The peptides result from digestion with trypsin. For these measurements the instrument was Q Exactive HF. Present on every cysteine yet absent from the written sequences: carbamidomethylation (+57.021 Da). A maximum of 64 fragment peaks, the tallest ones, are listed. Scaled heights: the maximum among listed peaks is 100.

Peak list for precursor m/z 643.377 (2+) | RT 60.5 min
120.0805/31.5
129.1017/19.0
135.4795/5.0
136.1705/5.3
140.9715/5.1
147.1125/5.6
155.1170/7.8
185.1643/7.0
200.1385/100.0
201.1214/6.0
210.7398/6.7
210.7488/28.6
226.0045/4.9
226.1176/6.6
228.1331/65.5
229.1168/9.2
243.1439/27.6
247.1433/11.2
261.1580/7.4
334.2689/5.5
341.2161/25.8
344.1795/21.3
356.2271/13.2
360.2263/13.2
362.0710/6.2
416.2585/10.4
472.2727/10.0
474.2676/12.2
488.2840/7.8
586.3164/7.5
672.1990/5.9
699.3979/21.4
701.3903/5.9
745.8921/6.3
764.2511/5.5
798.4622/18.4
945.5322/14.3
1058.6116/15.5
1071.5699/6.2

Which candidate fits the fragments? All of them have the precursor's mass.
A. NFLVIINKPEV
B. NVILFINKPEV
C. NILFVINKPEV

C

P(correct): 0.99
Peak assignments: a(2) = 200.1385, b(2) = 228.1331, immonium F = 120.0805, int. NK = 243.1439, b(3) = 341.2161, y(6) = 699.3979, y(3) = 344.1795, y(7) = 798.4622, y(9) = 1058.6116, y(8) = 945.5322, int. INK = 356.2271, int. LFV = 360.2263, int. FVIN = 474.2676, int. FV = 247.1433, y(4) = 472.2727, y(2)-H2O = 229.1168, b(4) = 488.2840, y(5) = 586.3164, int. LF = 261.1580